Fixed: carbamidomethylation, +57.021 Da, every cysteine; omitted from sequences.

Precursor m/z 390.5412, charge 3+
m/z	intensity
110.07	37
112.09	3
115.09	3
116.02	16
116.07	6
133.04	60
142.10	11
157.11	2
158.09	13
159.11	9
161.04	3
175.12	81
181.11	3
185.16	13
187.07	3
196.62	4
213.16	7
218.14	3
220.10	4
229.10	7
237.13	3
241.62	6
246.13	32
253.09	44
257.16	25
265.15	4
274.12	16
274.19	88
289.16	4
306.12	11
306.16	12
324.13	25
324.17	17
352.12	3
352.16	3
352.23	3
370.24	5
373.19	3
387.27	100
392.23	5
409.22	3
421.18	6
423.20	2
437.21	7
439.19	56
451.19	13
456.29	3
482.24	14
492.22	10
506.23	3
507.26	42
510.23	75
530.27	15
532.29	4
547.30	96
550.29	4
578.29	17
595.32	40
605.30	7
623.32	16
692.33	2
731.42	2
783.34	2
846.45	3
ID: SVHDALCIVR 99%
Modified residues: only the fixed ones
Theoretical neutral mass: 1168.6023 Da
Mass error: -0.4 ppm
Bonds covered: 7 of 9
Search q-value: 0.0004
Order not shown by the fragments: S1-H3
Peak annotations: 387.27: y3; 547.30: y4; 274.19: y2; 175.12: y1; 510.23: b5; 133.04: immonium C(cam); 439.19: b4; 253.09: int(HD); 595.32: a6; 110.07: immonium H; 246.13: int(LC-CO); 257.16: y2-NH3; 324.13: int(HDA); 324.17: b3; 623.32: b6; 274.12: int(LC); 530.27: y4-NH3; 482.24: a5; 158.09: y1-NH3; 185.16: int(IV-CO); 306.16: b3-H2O; 492.22: b5-H2O; 159.11: a2; 605.30: b6-H2O; 213.16: int(IV); 437.21: int(HDAL); 421.18: b4-H2O; 370.24: y3-NH3; 220.10: b4++; 237.13: int(VH); 352.16: int(VHD); 846.45: y7; 373.19: int(CIV); 112.09: immonium R-NH3; 187.07: int(DA); 783.34: b7; 157.11: y1-H2O; 731.42: y6; 423.20: int(VHDA)

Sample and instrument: Organisms in this study: Spodoptera frugiperda and Trichoplusia ni. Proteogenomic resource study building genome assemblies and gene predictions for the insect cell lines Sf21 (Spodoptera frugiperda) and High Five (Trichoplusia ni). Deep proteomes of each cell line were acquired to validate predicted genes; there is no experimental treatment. Experimental condition: strain: Sf21; material: cells; extract: tryptic peptides, high pH reversed-phase prefractionated; method: MaxQuant Andromeda peak list, HCD FTMS. Digestion: trypsin. Where isotope peaks gave a fragment's charge, it was converted to its singly charged m/z.